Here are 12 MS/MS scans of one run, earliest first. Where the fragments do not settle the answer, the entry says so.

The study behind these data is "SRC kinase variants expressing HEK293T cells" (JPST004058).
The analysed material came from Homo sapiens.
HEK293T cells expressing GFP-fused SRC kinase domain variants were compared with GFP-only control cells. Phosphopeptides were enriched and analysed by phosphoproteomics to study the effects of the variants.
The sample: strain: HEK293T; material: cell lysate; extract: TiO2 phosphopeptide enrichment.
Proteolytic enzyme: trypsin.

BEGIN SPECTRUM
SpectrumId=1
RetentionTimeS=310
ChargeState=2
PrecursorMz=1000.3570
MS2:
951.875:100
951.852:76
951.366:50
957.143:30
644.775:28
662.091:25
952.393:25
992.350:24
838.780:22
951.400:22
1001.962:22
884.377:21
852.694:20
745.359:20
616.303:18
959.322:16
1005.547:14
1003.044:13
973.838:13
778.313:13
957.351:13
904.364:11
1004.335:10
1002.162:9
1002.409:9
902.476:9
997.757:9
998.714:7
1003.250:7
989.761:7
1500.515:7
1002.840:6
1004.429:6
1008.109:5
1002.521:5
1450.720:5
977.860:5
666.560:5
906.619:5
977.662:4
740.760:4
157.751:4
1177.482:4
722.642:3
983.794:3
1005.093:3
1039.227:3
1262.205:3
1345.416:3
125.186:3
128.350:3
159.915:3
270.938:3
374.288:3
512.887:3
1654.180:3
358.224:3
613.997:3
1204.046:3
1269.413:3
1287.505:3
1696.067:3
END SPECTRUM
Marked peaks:
778.313,y6
959.322,y7
616.303,b5
745.359,b6
951.366,precursor-H3PO4^2+
951.875,precursor-H3PO4^2+ isotope
Shortlist:
* KRSEDES[+79.9663]ET[+79.9663]EDEEEK (prob. 90%)
Share of listed intensity explained: 28%; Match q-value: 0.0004; Neutral mass: 1998.699 Da

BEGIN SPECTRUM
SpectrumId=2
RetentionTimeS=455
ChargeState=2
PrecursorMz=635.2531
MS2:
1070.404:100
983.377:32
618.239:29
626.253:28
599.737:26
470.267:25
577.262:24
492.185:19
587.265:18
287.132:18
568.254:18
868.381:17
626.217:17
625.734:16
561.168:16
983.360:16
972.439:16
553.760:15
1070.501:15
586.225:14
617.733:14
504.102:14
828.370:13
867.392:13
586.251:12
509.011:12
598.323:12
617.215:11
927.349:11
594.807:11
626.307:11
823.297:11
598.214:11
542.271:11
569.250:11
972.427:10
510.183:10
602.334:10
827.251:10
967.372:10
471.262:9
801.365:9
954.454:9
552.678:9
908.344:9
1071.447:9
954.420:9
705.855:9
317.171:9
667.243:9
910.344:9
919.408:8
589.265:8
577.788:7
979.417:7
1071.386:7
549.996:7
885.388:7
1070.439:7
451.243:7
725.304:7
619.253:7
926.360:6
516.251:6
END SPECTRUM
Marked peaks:
470.267,y4
926.360,y8
983.377,y9
492.185,y9^2+
1070.404,y10
599.737,y11^2+
287.132,b3
619.253,y5-H2O
626.307,y6-H3PO4
828.370,y8-H3PO4
908.344,y8-H2O
885.388,y9-H3PO4
972.427,y10-H3PO4
626.253,precursor-H2O^2+
Shortlist:
* AQSGSDSS[+79.9663]PEPK (prob. 80%)
* AQSGSDS[+79.9663]SPEPK (prob. 15%)
Neutral mass: 1268.492 Da

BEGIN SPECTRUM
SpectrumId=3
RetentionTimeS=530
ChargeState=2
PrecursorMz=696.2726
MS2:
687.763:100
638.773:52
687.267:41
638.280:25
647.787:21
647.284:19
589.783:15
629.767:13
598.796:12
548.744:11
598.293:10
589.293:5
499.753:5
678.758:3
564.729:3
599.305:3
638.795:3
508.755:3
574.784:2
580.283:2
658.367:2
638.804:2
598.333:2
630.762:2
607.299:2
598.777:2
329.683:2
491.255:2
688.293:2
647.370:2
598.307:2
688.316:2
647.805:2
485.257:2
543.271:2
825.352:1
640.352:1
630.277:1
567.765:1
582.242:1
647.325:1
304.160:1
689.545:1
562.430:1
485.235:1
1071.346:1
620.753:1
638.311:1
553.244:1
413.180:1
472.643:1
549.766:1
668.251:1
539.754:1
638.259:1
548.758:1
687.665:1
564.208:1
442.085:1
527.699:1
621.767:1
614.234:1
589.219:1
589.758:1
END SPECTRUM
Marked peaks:
304.160,y2
658.367,y5
329.683,y5^2+
825.352,y6
413.180,y6^2+
548.744,y9^2+
640.352,y5-H2O
499.753,y9-H3PO4^2+
1071.346,b9-NH3
647.284,precursor-H3PO4^2+
687.267,precursor-H2O^2+
687.763,precursor-NH3^2+
647.787,precursor-H3PO4^2+ isotope
Shortlist:
* QS[+79.9663]PSSS[+79.9663]PTRER (prob. 85%)
Share of listed intensity explained: 50%; Neutral mass: 1390.531 Da

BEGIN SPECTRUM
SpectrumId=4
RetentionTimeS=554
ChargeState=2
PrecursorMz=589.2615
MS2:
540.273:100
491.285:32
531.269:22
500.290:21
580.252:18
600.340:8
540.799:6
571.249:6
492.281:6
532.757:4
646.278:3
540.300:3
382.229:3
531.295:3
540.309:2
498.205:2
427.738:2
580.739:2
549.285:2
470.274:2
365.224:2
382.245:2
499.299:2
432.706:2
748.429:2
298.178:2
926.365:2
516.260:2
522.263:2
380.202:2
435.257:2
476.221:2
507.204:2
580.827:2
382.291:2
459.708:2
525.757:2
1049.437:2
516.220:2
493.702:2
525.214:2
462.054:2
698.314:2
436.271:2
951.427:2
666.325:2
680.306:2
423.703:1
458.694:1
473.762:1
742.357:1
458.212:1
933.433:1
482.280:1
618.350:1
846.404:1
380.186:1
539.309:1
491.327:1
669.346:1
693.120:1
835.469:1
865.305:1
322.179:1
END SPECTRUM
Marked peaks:
698.314,y6
865.305,y7
600.340,y6-H3PO4
680.306,y6-H2O
382.229,b3-H3PO4
646.278,b5-H3PO4
380.186,b6-H3PO4^2+
846.404,b7-H3PO4
926.365,b7-H2O
423.703,b7-H3PO4^2+
933.433,b8-H3PO4
507.204,b8-H2O^2+
540.273,precursor-H3PO4^2+
580.252,precursor-H2O^2+
580.739,precursor-NH3^2+
Shortlist:
* RRS[+79.9663]PS[+79.9663]LSSK (prob. 90%)
* RRS[+79.9663]PSLS[+79.9663]SK (prob. 10%)
Share of listed intensity explained: 47%; Neutral mass: 1176.508 Da

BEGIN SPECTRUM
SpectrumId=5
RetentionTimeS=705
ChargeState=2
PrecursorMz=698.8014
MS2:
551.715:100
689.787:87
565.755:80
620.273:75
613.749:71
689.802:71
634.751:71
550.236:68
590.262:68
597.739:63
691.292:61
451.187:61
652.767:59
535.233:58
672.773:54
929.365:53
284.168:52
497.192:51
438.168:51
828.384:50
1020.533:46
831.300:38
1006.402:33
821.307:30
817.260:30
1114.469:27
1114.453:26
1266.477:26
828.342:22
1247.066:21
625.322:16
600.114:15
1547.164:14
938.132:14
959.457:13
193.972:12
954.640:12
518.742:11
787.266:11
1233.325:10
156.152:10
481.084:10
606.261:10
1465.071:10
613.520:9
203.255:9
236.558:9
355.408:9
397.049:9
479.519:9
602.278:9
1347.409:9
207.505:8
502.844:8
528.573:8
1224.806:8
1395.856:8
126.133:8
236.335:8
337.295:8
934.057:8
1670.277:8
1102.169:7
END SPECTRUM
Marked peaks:
284.168,y2
828.342,y6
929.365,y7
1114.453,y9
451.187,b5-NH3
689.787,precursor-H2O^2+
Shortlist:
* GPQNATDSY[+79.9663]VHK (prob. 80%)
* GPQNATDS[+79.9663]YVHK (prob. 5%)
Neutral mass: 1395.588 Da

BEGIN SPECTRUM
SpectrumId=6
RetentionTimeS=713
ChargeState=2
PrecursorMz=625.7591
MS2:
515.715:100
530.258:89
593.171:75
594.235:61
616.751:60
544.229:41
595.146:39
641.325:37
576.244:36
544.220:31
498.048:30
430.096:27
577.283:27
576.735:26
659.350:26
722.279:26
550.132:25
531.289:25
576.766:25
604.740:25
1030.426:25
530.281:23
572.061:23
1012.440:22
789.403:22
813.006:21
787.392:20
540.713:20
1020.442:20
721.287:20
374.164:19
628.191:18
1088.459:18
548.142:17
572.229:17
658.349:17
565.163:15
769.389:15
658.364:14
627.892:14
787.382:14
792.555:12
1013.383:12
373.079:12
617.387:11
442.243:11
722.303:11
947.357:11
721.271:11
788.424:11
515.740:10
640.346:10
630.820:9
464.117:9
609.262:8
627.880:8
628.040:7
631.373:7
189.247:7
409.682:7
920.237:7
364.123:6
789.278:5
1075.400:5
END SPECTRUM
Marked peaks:
530.258,y4
658.349,y5
787.392,y6
1030.426,y7
515.715,y7^2+
544.229,y8^2+
464.117,b3
593.171,b4
721.271,b5
947.357,b7
640.346,y5-H2O
641.325,y5-NH3
769.389,y6-H2O
1013.383,y7-NH3
576.766,precursor-H3PO4^2+
616.751,precursor-H2O^2+
Shortlist:
* YGY[+79.9663]EKPEER (prob. 99%)
Share of listed intensity explained: 39%; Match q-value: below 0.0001; Neutral mass: 1249.504 Da

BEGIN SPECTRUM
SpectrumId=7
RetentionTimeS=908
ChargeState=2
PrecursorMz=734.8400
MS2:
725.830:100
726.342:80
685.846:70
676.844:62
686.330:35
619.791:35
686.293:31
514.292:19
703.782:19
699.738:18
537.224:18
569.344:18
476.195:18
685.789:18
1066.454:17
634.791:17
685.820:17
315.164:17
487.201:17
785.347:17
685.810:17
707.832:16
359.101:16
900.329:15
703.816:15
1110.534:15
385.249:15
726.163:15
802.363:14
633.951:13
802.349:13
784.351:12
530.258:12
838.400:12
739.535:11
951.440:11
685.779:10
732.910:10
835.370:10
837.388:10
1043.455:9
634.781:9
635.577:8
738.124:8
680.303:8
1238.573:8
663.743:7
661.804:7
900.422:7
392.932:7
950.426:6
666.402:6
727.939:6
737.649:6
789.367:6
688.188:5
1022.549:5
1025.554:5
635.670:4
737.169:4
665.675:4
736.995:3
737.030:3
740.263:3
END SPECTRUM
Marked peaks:
385.249,y3
569.344,y5
837.388,y7
1238.573,y11
619.791,y11^2+
900.329,b8
661.804,y12-NH3^2+
802.363,b8-H3PO4
685.846,precursor-H3PO4^2+
725.830,precursor-H2O^2+
315.164,EGK internal
Shortlist:
* ETSEGKTS[+79.9663]PSPIR (prob. 65%)
* ETSEGKT[+79.9663]SPSPIR (prob. 25%)
Neutral mass: 1467.665 Da

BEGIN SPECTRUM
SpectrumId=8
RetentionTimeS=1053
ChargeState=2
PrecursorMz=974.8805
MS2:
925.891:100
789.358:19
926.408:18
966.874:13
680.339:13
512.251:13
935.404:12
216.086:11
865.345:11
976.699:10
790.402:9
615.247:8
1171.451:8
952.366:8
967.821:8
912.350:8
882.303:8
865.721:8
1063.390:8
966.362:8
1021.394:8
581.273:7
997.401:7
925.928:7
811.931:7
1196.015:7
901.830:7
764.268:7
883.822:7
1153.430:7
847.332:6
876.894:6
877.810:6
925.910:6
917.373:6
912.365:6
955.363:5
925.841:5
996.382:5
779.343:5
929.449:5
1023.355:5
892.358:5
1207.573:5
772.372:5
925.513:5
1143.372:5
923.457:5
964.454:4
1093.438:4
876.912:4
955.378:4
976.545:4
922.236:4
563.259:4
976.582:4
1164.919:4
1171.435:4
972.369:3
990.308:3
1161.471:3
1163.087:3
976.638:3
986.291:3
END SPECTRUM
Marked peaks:
563.259,y4
789.358,y6
1171.451,y9
512.251,b5
865.345,b8
952.366,y7-H2O
1153.430,y9-H2O
901.830,y15-H2O^2+
581.273,b6-H3PO4
680.339,b7-H3PO4
847.332,b8-H2O
1143.372,b10-NH3
925.891,precursor-H3PO4^2+
966.362,precursor-NH3^2+
615.247,PEMEQ internal
Shortlist:
* KGNPDS[+79.9663]VSNT[+79.9663]PEMEQR (prob. 60%)
* KGNPDS[+79.9663]VS[+79.9663]NTPEMEQR (prob. 15%)
* KGNPDSVS[+79.9663]NT[+79.9663]PEMEQR (prob. 10%)
Neutral mass: 1947.746 Da

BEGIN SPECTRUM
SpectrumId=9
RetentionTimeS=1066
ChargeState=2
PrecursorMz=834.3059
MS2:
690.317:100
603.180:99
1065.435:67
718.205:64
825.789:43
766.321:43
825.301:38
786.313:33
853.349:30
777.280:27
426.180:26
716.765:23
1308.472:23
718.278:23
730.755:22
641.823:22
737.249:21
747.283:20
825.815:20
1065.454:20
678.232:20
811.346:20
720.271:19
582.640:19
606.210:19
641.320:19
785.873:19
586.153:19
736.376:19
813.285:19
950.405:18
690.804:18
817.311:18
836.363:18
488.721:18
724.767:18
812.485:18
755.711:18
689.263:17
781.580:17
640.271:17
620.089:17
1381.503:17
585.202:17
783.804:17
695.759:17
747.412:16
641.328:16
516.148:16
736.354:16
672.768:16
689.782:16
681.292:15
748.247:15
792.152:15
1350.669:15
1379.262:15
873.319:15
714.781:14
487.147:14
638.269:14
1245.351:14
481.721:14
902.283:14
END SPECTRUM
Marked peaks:
638.269,y5
766.321,y6
853.349,y7
950.405,y8
1065.435,y9
1308.472,y10
747.283,y12^2+
603.180,b5
718.205,b6
902.283,b8
586.153,b5-NH3
825.301,precursor-H2O^2+
825.789,precursor-NH3^2+
516.148,SNAY[+79.9663] internal
Shortlist:
* SSNAY[+79.9663]DPSQMC[+57.0215]AEK (prob. 99%)
Share of listed intensity explained: 34%; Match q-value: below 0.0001; Neutral mass: 1666.597 Da

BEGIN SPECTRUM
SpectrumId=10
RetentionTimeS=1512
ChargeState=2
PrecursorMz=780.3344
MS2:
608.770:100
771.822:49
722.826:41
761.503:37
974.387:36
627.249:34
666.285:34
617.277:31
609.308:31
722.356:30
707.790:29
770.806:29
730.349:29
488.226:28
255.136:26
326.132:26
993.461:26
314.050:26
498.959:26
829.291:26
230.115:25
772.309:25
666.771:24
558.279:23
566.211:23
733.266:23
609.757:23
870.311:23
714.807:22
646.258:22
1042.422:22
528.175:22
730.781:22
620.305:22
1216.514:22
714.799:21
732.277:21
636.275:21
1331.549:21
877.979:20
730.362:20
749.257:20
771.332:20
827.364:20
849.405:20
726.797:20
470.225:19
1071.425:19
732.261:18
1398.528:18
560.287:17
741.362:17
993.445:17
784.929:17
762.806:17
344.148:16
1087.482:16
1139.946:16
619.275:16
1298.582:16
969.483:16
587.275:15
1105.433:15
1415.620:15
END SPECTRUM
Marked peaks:
488.226,y4
974.387,y7
1087.482,y8
1216.514,y9
608.770,y9^2+
1331.549,y10
666.285,y10^2+
722.826,y11^2+
344.148,b3
470.225,y4-H2O
326.132,b3-H2O
771.332,precursor-H2O^2+
771.822,precursor-NH3^2+
Shortlist:
* DLDELSRY[+79.9663]PEDK (prob. 98%)
Share of listed intensity explained: 27%; Neutral mass: 1558.654 Da

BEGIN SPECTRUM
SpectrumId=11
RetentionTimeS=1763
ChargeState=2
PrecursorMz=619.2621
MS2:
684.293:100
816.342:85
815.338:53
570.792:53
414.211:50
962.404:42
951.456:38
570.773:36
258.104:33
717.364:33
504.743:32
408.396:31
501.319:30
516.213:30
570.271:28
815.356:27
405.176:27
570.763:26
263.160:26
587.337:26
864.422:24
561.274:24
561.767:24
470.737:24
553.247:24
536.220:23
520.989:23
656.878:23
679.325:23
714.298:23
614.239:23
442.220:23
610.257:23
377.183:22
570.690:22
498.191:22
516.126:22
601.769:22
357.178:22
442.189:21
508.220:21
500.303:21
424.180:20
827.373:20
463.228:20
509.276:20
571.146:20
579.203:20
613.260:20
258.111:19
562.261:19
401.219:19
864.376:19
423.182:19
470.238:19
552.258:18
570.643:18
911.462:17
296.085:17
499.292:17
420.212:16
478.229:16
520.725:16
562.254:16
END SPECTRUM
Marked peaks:
498.191,y4
684.293,y6
815.338,y7
962.404,y8
423.182,b4
827.373,b8
499.292,y5-H3PO4
717.364,y7-H3PO4
864.422,y8-H3PO4
951.456,y9-H3PO4
516.213,y9-H2O^2+
258.111,b3-H2O
405.176,b4-H2O
536.220,b5-H2O
570.271,precursor-H3PO4^2+
610.257,precursor-H2O^2+
Shortlist:
* STSFMSVSPS[+79.9663]K (prob. 75%)
* STSFMSVS[+79.9663]PSK (prob. 20%)
Neutral mass: 1236.510 Da

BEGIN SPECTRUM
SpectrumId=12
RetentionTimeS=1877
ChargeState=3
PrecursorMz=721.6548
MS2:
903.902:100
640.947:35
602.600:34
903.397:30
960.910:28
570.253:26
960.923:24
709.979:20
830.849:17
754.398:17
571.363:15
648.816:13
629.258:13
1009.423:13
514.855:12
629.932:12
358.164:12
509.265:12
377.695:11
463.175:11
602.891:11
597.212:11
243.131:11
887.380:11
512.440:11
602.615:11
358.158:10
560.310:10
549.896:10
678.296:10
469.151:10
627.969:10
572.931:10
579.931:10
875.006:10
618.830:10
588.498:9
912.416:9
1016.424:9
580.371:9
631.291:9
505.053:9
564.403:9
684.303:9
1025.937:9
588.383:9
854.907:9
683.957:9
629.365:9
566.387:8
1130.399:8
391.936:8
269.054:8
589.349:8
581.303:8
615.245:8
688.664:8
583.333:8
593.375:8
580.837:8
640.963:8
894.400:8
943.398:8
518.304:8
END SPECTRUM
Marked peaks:
754.398,y6
377.695,y6^2+
903.397,y14^2+
602.600,y14^3+
960.910,y15^2+
640.947,y15^3+
683.957,y16^3+
243.131,b2
358.158,b3
894.400,y14-H2O^2+
1016.424,y16-H2O^2+
887.380,b8-NH3
1130.399,b9-NH3
Shortlist:
* IEDPQYGTY[+79.9663]YVDHLNQK (prob. 25%)
* IEDPQYGTYY[+79.9663]VDHLNQK (prob. 20%)
* IEDPQY[+79.9663]GTYYVDHLNQK (prob. 10%)
Neutral mass: 2161.943 Da